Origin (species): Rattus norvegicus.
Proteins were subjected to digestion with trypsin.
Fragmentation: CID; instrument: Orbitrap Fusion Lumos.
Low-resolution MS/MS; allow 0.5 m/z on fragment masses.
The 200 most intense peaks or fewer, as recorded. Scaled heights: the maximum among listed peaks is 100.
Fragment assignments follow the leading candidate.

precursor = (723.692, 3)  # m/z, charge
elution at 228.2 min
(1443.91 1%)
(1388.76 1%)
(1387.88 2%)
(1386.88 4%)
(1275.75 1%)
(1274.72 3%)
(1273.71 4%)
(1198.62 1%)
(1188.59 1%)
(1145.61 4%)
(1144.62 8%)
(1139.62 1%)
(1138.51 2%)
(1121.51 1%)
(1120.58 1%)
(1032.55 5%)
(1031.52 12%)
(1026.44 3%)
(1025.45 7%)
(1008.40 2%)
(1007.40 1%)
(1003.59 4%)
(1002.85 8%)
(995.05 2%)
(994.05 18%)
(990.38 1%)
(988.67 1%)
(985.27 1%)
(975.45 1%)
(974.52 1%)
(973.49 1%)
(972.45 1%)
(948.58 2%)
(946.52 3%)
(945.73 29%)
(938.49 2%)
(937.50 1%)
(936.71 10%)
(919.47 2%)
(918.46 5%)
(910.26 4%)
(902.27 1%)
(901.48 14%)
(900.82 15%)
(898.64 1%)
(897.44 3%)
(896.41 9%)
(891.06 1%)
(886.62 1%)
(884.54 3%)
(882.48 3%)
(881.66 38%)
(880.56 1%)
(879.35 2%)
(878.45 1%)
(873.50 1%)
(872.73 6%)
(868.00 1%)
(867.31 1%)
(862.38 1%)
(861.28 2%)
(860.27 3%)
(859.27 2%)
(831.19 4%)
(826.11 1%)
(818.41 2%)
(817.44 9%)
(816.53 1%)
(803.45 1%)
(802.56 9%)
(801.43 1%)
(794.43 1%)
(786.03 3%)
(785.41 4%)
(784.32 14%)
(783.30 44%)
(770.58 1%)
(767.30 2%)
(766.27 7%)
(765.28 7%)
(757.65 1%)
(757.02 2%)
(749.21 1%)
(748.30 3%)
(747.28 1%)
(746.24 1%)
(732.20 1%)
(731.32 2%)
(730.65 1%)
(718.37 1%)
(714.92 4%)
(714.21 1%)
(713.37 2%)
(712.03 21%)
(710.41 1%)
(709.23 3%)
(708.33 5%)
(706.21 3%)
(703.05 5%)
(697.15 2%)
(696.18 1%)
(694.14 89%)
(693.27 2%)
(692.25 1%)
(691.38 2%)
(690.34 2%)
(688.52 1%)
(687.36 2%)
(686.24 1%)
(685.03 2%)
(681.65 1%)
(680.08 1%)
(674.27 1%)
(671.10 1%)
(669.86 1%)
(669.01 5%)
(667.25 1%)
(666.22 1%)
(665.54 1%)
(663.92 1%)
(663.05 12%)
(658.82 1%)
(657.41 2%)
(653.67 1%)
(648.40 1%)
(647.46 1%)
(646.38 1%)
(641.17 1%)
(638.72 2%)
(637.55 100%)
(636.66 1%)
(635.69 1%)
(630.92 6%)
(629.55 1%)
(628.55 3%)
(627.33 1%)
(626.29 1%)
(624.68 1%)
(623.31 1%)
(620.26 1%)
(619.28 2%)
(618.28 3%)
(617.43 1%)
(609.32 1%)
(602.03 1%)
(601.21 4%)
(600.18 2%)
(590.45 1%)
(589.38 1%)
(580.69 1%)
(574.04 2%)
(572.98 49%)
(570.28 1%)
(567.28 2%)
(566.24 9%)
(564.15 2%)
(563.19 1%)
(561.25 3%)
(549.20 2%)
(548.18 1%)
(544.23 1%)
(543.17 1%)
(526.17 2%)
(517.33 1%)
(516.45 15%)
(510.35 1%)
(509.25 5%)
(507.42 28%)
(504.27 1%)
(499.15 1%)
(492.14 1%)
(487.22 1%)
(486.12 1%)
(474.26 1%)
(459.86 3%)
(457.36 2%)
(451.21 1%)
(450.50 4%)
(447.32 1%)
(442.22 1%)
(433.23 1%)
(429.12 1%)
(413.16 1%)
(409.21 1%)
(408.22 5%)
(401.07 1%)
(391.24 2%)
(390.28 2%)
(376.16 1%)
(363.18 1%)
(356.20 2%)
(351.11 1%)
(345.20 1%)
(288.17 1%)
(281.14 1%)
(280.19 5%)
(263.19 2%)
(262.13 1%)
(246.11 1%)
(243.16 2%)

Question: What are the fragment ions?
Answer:
280.19 → y2 +NF
408.22 → y4 +GA
509.25 → y5 +T
566.24 → y6 +G
783.30 → y8 +GC[+57.0215]
896.41 → y9 +L
1025.45 → y10 +E
1138.51 → y11 +L
817.44 → b6
918.46 → b7 +T
1031.52 → b8 +L
516.45 → b8++
1144.62 → b9 +L
572.98 → b9++
1273.71 → b10 +E
637.55 → b10++
1386.88 → b11 +L
694.14 → b11++
802.56 → b13++ +GC[+57.0215]
881.66 → b15++ +GT
945.73 → b17++ +GA
1002.85 → b18++ +N
391.24 → y4-NH3
708.33 → y7-H2O
765.28 → y8-H2O
900.82 → b16-H2O++
936.71 → b17-H2O++
1003.59 → a8
409.21 → y4 13C
510.35 → y5 13C
567.28 → y6 13C
784.32 → y8 13C
818.41 → b6 13C
897.44 → y9 13C
919.47 → b7 13C
1026.44 → y10 13C
1032.55 → b8 13C
1139.62 → y11 13C
1145.61 → b9 13C
1274.72 → b10 13C
1387.88 → b11 13C

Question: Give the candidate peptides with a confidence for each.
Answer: [+229.1629]-GTSNEVTLLELGC[+57.0215]GTGANF
Confidence: firm, 99%